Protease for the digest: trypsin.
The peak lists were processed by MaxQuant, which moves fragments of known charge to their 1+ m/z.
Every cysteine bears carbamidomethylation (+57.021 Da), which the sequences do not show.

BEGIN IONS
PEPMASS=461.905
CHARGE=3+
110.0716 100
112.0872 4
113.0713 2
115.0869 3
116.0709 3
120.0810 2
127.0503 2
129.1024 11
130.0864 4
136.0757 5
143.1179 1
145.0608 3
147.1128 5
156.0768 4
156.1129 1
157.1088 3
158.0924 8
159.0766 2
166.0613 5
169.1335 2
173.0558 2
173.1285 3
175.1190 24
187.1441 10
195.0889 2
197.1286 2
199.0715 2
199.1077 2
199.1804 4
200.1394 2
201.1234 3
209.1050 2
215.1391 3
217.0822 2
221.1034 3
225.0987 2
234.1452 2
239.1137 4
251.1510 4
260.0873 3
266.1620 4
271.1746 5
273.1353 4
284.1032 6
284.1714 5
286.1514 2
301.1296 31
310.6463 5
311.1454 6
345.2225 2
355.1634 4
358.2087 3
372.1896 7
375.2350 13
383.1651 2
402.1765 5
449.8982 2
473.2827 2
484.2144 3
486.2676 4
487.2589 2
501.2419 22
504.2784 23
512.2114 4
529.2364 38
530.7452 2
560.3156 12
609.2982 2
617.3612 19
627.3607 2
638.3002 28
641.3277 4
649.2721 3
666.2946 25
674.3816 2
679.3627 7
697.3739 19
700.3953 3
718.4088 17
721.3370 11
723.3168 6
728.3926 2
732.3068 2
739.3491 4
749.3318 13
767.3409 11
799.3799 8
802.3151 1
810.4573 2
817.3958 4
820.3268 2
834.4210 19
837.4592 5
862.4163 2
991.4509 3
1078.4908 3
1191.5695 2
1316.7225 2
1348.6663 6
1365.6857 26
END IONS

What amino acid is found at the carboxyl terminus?
Arginine [R].

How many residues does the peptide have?
The peptide has 11 residues.

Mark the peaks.
175.1190 [y1+], 375.2350 [y3+], 504.2784 [y4+], 617.3612 [y5+], 718.4088 [y6+], 286.1514 [b2+], 529.2364 [b4+], 666.2946 [b5+], 767.3409 [b6+], 157.1088 [y1-H2O+], 158.0924 [y1-NH3+], 271.1746 [y2-NH3+], 358.2087 [y3-NH3+], 486.2676 [y4-H2O+], 700.3953 [y6-H2O+], 837.4592 [y7-H2O+], 383.1651 [b3-NH3+], 512.2114 [b4-NH3+], 649.2721 [b5-NH3+], 749.3318 [b6-H2O+], 862.4163 [b7-H2O+], 991.4509 [b8-H2O+], 1078.4908 [b9-H2O+], 1191.5695 [b10-H2O+], 501.2419 [a4+], 638.3002 [a5+], 739.3491 [a6+], 173.1285 [internal SL-CO], 187.1441 [internal TI-CO], 197.1286 [internal TI-H2O], 199.0715 [internal ES-H2O], 201.1234 [internal SL], 215.1391 [internal TI], 217.0822 [internal ES], 221.1034 [internal HT-H2O], 239.1137 [internal HT], 110.0716 [imm. H], 112.0872 [imm. R-NH3]

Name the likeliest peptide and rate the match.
{"RENEHTIESLR": 0.99}

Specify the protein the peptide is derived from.
SFRICE_027821 (SFRICE_027821, A0A2H1W3U0, Spodoptera frugiperda), residues 237 to 247.

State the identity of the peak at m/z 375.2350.
It is y3+ at m/z 375.2350: the last 3 residues (SLR), charge 1+.